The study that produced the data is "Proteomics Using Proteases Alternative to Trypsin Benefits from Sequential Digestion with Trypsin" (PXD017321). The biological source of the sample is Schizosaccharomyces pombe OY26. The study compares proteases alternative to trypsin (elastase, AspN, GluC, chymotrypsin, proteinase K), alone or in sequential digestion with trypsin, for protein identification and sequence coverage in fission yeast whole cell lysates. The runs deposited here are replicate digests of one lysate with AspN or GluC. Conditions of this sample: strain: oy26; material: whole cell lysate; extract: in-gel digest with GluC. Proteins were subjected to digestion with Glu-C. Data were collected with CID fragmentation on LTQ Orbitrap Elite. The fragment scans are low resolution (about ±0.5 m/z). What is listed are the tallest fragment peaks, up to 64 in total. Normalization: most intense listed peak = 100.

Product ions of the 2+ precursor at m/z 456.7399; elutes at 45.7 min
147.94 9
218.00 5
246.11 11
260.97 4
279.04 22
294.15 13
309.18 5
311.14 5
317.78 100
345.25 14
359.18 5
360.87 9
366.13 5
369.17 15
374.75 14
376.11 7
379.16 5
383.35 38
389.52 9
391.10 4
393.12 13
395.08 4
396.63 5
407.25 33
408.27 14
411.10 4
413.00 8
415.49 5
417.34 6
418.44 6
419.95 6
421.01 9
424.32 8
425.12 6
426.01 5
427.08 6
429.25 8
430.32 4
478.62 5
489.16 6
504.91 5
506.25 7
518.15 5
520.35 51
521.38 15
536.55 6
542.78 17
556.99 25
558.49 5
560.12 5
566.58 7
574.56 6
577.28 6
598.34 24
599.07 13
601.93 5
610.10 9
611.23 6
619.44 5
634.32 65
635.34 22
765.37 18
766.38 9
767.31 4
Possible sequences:
1. RHLLNME - 99%
Formula: C38H65N13O11S
Explained intensity: 54%
Observed mass: 911.465 Da
Peak labels: 147.94 -> y1 | 279.04 -> y2 | 294.15 -> b2 | 317.78 -> b5++ | 376.11 -> y3-NH3 | 383.35 -> b6++ | 393.12 -> y3 | 407.25 -> b3 | 489.16 -> y4-NH3 | 506.25 -> y4 | 520.35 -> b4 | 521.38 -> b4 13C | 634.32 -> b5 | 635.34 -> b5 13C | 765.37 -> b6 | 766.38 -> b6 13C